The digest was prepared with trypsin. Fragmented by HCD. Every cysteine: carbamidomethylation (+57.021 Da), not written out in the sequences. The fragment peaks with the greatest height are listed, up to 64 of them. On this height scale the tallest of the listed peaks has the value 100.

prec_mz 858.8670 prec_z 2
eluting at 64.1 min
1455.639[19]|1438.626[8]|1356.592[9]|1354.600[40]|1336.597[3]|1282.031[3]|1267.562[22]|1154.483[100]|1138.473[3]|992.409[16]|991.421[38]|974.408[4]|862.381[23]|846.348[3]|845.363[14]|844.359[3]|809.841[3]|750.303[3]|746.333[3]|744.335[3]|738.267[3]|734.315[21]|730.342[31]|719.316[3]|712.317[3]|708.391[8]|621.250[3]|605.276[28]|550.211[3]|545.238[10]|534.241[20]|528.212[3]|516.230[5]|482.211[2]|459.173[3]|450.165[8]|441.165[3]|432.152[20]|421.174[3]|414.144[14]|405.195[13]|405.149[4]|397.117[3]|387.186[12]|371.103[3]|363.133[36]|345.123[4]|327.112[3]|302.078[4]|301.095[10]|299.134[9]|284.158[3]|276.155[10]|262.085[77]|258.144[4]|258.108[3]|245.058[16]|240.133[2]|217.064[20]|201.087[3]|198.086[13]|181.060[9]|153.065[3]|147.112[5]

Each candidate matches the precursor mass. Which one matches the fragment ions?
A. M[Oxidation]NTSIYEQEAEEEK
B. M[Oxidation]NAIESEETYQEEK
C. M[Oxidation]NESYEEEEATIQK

Choice A (M[Oxidation]NTSIYEQEAEEEK). Per candidate, the matched b and y ions number 15 for A, 5 for B and 3 for C.

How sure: 0.99
Ions assigned:
147.112,y1
198.086,b2-CH4SO
201.087,internal EA
245.058,b2-NH3
258.108,internal EQ
258.144,y2-H2O
262.085,b2
276.155,y2
299.134,b3-CH4SO
345.123,b3-H2O
363.133,b3
387.186,y3-H2O
405.195,y3
421.174,internal YEQ
432.152,b4-H2O
450.165,b4
459.173,internal EAEE
516.230,y4-H2O
534.241,y4
545.238,b5-H2O
550.211,internal YEQE
605.276,y5
719.316,y12-H2O^2+
734.315,y6
844.359,y7-H2O
862.381,y7
991.421,y8
1154.483,y9
1267.562,y10
1336.597,y11-H2O
1354.600,y11
1438.626,y12-NH3
1455.639,y12